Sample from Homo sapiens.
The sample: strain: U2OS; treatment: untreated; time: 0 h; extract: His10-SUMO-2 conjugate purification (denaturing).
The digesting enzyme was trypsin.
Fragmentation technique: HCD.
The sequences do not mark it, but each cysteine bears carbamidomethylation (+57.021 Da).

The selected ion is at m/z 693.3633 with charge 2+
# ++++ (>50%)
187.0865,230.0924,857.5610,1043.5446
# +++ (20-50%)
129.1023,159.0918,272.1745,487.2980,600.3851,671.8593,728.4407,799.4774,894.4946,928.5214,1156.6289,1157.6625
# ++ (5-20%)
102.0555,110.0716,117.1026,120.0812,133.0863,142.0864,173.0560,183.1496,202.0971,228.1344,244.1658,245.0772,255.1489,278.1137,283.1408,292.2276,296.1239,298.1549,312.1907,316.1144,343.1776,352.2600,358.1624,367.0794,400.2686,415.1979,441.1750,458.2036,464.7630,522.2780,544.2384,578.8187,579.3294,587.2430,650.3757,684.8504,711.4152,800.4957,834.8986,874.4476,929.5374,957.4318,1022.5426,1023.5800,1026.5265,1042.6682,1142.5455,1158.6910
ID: (+43.01)-WIDEAQLSRPK [secure, 99%]
Mods: carbamylation on the N-terminus; Chemical formula: C61H96N18O19; Monoisotopic mass: 1384.7099 Da; Mass error: +1.5 ppm; Explained intensity: 54%; Bond coverage: 9 of 10; Species: Homo sapiens; Order taken from the database: P10-K11
Interpreted peaks: E immonium = 102.0555, y1-H2O = 129.1023, W immonium = 159.0918, a1 = 202.0971, b1 = 230.0924, y2 = 244.1658, int DE = 245.0772, int DEA = 316.1144, b2 = 343.1776, int IDE = 358.1624, y3 = 400.2686, b3 = 458.2036, y8^2 = 464.7630, y4 = 487.2980, y9^2 = 522.2780, y10^2 = 578.8187, b4 = 587.2430, y5 = 600.3851, precursor-NH3^2 = 684.8504, y6-NH3 = 711.4152, y6 = 728.4407, y7 = 799.4774, y8 = 928.5214, y9-NH3 = 1026.5265, y9 = 1043.5446, b9 = 1142.5455, y10 = 1156.6289